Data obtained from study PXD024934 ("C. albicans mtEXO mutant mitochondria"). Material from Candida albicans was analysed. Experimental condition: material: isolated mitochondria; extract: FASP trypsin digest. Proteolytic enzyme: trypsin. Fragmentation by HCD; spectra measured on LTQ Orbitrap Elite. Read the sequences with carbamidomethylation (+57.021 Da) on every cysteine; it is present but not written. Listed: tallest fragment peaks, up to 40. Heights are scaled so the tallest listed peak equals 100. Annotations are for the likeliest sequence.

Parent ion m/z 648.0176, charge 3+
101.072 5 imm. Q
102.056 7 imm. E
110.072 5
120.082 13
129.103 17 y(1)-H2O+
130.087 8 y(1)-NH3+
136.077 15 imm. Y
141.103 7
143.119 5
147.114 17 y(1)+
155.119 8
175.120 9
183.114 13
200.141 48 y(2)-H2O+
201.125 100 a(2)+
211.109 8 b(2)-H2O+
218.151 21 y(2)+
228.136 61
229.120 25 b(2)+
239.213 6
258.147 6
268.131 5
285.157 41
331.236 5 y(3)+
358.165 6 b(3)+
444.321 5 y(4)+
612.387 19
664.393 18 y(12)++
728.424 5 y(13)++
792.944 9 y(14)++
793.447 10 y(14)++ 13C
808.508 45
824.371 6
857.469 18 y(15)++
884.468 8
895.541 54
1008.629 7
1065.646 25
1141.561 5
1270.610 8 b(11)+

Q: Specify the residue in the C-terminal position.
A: Lysine, i.e. K.

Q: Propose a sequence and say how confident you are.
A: DLEEQPRPYAAIDLIAK (99%)
Likely also present: NLGISPVPINLR, charge 2, m/z 646.89; its peaks: 175.120 (y(1)+), 228.136 (b(2)+), 285.157 (b(3)+), 612.387 (y(5)+), 808.508 (y(7)+), 895.541 (y(8)+), 1008.629 (y(9)+), 1065.646 (y(10)+)